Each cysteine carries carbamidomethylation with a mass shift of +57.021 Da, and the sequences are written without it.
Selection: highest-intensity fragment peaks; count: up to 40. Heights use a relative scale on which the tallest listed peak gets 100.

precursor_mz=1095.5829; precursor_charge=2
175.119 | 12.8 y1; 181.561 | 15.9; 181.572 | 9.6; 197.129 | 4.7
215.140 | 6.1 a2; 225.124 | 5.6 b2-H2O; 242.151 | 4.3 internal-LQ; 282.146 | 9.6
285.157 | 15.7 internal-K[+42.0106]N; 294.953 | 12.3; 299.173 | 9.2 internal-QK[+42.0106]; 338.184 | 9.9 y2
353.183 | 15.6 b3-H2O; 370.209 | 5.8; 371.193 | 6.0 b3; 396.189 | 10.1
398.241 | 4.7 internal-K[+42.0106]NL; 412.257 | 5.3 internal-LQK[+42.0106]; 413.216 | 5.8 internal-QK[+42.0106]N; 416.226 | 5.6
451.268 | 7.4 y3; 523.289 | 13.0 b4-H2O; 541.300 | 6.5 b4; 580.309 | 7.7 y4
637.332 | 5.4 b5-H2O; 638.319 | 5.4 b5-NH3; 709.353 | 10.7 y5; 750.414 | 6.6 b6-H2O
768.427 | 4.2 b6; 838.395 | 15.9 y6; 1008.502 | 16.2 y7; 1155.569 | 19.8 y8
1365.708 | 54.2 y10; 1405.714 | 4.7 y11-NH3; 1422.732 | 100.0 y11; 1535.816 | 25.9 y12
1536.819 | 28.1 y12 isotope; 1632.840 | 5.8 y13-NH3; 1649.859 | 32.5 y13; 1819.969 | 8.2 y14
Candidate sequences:
* ELQK[+42.0106]NLGPLFK[+42.0106]EEELYR (prob. 90%)
Chemical formula: C100H156N24O31
Theoretical neutral mass: 2189.1368 Da
Precursor mass error: +6.6 ppm
Backbone bonds with an ion: 13 of 16
Observed mass: 2189.151 Da
Stretches of unproven order: E1-Q3, P8-L9

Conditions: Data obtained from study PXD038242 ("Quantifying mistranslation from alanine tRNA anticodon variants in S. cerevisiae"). Species: Saccharomyces cerevisiae. Recorded for this sample: material: cells; medium: medium lacking leucine and uracil. The protease here was trypsin. Instrument = Orbitrap Eclipse; fragmentation = HCD.